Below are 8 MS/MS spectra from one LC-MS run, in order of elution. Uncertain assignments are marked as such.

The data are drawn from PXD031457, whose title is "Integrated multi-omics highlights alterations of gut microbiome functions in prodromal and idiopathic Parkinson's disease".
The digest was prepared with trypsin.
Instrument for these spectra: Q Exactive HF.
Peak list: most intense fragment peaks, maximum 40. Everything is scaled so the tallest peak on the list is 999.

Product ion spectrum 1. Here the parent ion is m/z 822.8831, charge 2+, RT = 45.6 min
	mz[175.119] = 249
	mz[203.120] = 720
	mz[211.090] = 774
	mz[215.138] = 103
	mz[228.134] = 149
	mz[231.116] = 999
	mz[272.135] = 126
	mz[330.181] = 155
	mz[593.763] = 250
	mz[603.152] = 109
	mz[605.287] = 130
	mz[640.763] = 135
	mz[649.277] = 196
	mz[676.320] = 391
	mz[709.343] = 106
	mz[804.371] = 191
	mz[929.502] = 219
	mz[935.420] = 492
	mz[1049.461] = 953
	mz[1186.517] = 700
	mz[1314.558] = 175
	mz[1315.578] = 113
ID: MVVQHNMQAMNANR with an M+1 precursor
ID confidence: 0.99
Next best: none
Fragment annotation:
175.119 y1
605.287 y5
676.320 y6
804.371 y7
935.420 y8
1049.461 y9
1186.517 y10
593.763 y10++
1314.558 y11
231.116 b2
330.181 b3
709.343 b6
272.135 y2-NH3
649.277 y11-NH3++
203.120 a2
228.134 internal VQ

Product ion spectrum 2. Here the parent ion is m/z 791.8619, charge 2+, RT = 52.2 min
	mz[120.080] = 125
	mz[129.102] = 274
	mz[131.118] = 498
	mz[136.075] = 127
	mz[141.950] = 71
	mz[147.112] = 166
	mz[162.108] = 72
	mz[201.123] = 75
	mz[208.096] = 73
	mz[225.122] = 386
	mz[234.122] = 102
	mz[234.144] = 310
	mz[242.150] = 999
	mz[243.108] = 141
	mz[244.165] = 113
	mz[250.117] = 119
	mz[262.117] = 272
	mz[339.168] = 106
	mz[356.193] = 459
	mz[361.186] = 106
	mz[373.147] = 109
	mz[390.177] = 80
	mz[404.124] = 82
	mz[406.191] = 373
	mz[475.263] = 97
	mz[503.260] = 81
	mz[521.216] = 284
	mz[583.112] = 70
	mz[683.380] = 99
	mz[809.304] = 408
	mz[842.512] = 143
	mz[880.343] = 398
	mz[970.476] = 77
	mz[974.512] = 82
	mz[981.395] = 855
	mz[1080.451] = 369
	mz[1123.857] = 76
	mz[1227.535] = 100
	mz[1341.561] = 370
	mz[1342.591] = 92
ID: IQNFVTAC[+57.0215]QN[+0.9840]GDSK
ID confidence: 0.99
Next best: none
Fragment annotation:
147.112 y1
234.144 y2
406.191 y4
521.216 y5
809.304 y7
880.343 y8
981.395 y9
1080.451 y10
1227.535 y11
1341.561 y12
242.150 b2
356.193 b3
503.260 b4
129.102 y1-H2O
225.122 b2-NH3
339.168 b3-NH3
475.263 a4
201.123 internal VT
234.122 internal NF-CO
243.108 internal QN
262.117 internal NF
361.186 internal NFV
390.177 internal QNF
404.124 internal C[+57.0215]QN[+0.9840]
120.080 imm F

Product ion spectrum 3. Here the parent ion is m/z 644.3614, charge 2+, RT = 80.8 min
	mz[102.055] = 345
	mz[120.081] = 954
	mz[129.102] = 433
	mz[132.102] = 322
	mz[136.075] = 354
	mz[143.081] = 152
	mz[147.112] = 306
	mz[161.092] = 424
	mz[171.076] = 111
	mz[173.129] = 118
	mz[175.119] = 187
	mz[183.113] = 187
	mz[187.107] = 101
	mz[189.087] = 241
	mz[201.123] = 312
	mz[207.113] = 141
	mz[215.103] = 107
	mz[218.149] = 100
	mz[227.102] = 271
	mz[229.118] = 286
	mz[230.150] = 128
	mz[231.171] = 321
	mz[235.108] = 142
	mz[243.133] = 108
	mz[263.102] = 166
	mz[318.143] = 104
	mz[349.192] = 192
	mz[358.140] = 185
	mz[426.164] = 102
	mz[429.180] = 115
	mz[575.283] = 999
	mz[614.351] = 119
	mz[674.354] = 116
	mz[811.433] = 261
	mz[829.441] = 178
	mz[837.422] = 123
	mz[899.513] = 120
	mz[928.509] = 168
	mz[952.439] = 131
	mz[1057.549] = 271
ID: SK[+14.0157]IEAAGGTVEVI
ID confidence: 0.65
Next best: SKIE[+14.0157]AAGGTVEVI (prob. 0.20)
Fragment annotation for the leading candidate:
132.102 y1
231.171 y2
230.150 b2
614.351 b6
829.441 b9
928.509 b10
1057.549 b11
811.433 b9-H2O
102.055 imm E

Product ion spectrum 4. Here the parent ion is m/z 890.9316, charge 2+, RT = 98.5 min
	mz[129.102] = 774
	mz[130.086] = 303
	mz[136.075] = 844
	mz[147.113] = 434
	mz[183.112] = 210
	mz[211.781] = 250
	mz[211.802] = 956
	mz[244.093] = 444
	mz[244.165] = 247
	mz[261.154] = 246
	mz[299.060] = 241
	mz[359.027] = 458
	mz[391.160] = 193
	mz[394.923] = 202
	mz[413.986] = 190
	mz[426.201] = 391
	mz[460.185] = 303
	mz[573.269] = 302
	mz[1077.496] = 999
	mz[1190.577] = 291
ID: N[+0.9840]GAFSLIGGGDSVAC[+57.0215]INK
ID confidence: 0.90
Next best: none
Fragment annotation:
147.113 y1
261.154 y2
1190.577 y12
244.093 b3
391.160 b4
1077.496 b12
129.102 y1-H2O
130.086 y1-NH3
460.185 b5-H2O
573.269 b6-H2O

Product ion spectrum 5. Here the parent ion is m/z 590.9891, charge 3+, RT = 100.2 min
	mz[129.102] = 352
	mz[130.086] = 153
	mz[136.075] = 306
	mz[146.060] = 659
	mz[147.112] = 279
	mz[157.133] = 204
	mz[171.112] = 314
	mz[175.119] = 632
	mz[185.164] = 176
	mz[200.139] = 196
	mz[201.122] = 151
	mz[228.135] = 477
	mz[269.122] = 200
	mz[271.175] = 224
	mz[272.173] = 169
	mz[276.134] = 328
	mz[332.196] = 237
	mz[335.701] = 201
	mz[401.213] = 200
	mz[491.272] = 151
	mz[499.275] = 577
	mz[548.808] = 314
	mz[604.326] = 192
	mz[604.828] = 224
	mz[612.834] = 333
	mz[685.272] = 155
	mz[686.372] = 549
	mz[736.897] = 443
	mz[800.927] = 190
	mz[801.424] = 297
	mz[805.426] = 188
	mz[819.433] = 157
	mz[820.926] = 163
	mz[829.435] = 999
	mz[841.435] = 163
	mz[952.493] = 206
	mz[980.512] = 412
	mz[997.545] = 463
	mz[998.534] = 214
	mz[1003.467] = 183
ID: no peptide assigned

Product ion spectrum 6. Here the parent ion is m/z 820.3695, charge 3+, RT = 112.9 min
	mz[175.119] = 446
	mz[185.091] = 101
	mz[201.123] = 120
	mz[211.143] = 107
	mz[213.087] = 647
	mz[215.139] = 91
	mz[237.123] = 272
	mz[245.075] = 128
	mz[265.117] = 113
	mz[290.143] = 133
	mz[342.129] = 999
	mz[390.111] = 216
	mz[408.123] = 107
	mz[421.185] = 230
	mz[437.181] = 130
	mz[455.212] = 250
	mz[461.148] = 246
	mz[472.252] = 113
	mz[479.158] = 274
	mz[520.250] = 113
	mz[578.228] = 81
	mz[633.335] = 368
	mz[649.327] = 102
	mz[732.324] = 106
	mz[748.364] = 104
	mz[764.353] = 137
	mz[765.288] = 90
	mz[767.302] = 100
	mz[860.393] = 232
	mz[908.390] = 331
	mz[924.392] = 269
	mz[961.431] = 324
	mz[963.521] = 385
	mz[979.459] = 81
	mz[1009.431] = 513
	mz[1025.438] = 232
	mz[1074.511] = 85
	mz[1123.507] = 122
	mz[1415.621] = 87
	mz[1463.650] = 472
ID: TYM[+15.9949]DQGALVPDELTC[+57.0215]DLVMDR with an M+1 precursor
ID confidence: 0.98
Next best: none
Fragment annotation:
175.119 y1
290.143 y2
421.185 y3
520.250 y4
633.335 y5
748.364 y6
908.390 y7
1009.431 y8
1463.650 y12
732.324 y12++
265.117 b2
765.288 b7-H2O
237.123 a2
342.129 internal PDE
455.212 internal PDEL

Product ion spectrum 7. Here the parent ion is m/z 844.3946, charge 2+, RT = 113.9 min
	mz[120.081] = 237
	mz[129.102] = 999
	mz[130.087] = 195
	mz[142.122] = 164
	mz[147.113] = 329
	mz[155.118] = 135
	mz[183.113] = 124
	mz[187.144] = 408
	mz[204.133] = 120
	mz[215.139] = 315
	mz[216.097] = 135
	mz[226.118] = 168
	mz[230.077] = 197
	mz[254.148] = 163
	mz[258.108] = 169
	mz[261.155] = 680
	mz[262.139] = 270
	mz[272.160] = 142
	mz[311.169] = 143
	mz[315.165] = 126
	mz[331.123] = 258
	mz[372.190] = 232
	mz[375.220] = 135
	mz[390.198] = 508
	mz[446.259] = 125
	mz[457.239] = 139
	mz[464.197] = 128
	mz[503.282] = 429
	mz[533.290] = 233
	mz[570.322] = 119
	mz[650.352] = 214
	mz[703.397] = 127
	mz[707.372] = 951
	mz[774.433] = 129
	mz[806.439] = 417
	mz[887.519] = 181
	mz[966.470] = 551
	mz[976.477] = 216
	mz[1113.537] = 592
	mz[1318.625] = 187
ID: ITNN[+0.9840]MFC[+57.0215]VGFLEGGK
ID confidence: 0.75
Next best: ITN[+0.9840]NMFC[+57.0215]VGFLEGGK (prob. 0.20)
Fragment annotation for the leading candidate:
147.113 y1
204.133 y2
261.155 y3
390.198 y4
503.282 y5
650.352 y6
707.372 y7
806.439 y8
966.470 y9
1113.537 y10
215.139 b2
129.102 y1-H2O
130.087 y1-NH3
372.190 y4-H2O
311.169 b3-H2O
187.144 a2
216.097 internal TN
230.077 internal NN[+0.9840]
331.123 internal TNN[+0.9840]
464.197 internal FC[+57.0215]VG
120.081 imm F

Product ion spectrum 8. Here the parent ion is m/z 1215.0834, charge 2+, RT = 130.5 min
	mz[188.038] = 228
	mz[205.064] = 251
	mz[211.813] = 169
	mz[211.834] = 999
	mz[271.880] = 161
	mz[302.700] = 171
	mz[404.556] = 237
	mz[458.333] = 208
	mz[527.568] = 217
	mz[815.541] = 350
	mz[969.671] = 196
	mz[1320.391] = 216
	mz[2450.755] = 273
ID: GM[+15.9949]AQGMDTEDLWFDPLFLVVK with an M+1 precursor
ID confidence: 0.55
Next best: none
Fragment annotation:
458.333 y4
815.541 y7
205.064 b2